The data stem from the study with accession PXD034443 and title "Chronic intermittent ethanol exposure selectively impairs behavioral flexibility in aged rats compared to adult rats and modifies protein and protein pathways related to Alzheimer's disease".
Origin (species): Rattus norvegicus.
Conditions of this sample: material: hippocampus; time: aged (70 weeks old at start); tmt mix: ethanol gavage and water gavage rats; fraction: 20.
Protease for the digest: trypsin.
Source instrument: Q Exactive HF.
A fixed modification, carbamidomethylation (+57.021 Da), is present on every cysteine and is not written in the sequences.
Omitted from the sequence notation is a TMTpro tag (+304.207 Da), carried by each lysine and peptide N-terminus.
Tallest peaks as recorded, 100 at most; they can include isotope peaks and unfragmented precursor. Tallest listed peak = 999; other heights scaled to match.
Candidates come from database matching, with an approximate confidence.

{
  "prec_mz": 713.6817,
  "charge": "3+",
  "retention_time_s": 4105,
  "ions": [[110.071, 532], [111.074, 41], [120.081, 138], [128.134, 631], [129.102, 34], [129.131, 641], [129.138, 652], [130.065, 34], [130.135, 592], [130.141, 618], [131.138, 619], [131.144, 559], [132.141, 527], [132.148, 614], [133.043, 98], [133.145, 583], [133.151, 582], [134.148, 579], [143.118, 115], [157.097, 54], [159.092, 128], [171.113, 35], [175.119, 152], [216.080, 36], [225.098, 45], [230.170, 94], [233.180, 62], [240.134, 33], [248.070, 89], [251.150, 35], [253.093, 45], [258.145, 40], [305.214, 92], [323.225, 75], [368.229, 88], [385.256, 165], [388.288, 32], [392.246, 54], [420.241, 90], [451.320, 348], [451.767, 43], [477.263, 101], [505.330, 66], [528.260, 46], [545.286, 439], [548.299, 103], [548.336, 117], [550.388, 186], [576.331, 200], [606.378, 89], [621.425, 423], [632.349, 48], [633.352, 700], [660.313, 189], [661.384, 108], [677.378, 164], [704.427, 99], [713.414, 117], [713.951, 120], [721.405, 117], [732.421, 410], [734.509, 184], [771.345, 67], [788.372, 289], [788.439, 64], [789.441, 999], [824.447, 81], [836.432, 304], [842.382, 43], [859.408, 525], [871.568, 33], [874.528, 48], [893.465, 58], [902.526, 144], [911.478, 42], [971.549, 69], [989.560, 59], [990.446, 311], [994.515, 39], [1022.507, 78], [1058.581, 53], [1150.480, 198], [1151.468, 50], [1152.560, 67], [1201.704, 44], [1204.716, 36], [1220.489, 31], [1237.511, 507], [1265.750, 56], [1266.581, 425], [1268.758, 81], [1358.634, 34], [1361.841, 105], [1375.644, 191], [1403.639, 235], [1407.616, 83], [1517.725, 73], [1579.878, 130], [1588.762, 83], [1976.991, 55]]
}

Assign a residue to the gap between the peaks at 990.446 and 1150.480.
That is a gap of 160.034, so it matches cysteine (C) with carbamidomethylation (residue mass 160.031).

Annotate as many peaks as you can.
175.119 -> y1+ +R, 385.256 -> y3+ +PL, 545.286 -> y4+ +C, 660.313 -> y5+ +D, 788.372 -> y6+ +Q, 859.408 -> y7+ +A, 990.446 -> y8+ +M, 1150.480 -> y9+ +C, 1237.511 -> y10+ +S, 1407.616 -> y12+ +GI, 420.241 -> b1+ +D, 477.263 -> b2+ +G, 576.331 -> b3+ +V, 633.352 -> b4+ +G, 732.421 -> b5+ +V, 789.441 -> b6+ +G, 902.526 -> b7+ +I, 989.560 -> b8+ +S, 368.229 -> y3-NH3+, 528.260 -> y4-NH3+, 771.345 -> y6-NH3+, 842.382 -> y7-NH3+, 1220.489 -> y10-NH3+, 971.549 -> b8-H2O+, 392.246 -> a1+, 548.336 -> a3+, 704.427 -> a5+, 874.528 -> a7+, 129.102 -> internal GV-CO, 143.118 -> internal GI-CO, 157.097 -> internal GV, 171.113 -> internal GI, 240.134 -> internal GIS-H2O, 248.070 -> internal SC, 258.145 -> internal GIS, 133.043 -> immonium C(cam), 305.214 -> tag ion, 128.134 -> reporter ion, 129.131 -> reporter ion, 129.138 -> reporter ion, 130.135 -> reporter ion, 130.141 -> reporter ion, 131.138 -> reporter ion, 131.144 -> reporter ion, 132.141 -> reporter ion, 132.148 -> reporter ion, 133.145 -> reporter ion, 133.151 -> reporter ion, 134.148 -> reporter ion

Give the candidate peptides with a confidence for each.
{"DGVGVGISCMAQDCPLR": "very strong"}